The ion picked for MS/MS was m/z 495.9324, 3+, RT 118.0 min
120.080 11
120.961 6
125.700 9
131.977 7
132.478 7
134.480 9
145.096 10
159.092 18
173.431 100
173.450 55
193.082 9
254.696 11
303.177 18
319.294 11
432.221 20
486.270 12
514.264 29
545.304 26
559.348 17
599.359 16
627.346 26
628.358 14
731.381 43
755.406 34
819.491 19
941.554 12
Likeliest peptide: DRELLQWLEQR
Confidence in the match: 99%
Monoisotopic mass: 1484.7736 Da | Precursor mass error: +1.2 ppm | Explained intensity: 41% | Species: Mus musculus
Peak labels:
| m/z | ion |
|---|---|
| 159.092 | imm W |
| 303.177 | y2 |
| 432.221 | y3 |
| 486.270 | a4 |
| 514.264 | b4 |
| 545.304 | y4 |
| 627.346 | b5 |
| 731.381 | y5 |
| 755.406 | b6 |

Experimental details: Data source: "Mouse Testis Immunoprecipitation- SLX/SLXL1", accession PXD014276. The sample was obtained from Mus musculus. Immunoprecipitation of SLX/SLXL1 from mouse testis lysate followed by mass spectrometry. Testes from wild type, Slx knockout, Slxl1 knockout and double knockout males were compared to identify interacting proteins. Sample details: material: testis lysate; treatment: SLX/SLXL1 antibody immunoprecipitation. The protease used was trypsin. Fragmentation mode: HCD.